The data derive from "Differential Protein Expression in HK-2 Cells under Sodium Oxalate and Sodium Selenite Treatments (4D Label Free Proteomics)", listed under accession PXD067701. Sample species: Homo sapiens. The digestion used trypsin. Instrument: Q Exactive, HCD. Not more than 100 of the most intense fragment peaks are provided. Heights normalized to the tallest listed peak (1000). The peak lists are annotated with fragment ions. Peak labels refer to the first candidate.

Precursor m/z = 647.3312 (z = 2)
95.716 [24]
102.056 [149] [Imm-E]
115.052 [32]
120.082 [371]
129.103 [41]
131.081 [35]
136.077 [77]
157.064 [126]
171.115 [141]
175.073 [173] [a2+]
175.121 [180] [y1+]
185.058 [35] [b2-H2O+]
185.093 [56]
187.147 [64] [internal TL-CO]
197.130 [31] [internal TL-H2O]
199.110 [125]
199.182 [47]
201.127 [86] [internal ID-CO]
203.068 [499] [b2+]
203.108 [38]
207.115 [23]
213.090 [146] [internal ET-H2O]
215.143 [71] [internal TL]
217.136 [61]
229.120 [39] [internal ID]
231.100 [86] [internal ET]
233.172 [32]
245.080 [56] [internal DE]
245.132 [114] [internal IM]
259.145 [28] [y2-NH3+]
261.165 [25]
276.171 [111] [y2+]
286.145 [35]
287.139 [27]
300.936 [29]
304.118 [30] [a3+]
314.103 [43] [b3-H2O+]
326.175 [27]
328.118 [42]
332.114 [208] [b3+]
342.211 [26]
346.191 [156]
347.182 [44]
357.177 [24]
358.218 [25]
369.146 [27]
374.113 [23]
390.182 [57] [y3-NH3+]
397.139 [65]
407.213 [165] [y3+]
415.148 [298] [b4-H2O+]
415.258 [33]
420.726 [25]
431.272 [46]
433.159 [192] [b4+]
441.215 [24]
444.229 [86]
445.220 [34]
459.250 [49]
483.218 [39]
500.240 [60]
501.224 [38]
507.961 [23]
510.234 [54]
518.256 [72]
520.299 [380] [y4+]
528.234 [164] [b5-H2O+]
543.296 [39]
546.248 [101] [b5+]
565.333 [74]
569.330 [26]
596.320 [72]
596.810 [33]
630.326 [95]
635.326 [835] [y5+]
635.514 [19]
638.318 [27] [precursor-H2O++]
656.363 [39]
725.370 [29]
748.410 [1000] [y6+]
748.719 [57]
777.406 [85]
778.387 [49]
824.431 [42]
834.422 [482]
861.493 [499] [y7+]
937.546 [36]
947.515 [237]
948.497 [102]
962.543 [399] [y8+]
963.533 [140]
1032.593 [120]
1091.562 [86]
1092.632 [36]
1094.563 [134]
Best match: SDETLIDIMTR (0.99)
Modified residues: none
Elemental formula: C53H92N14O21S
Calculated mass: 1292.6282 Da
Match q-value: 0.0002
From protein: Hexokinase-1 (HK1, P19367)
Residues: 32-42
Protein's organism: Homo sapiens
Measured neutral mass: 1292.648 Da
Peptide ends: one end was not made by the enzyme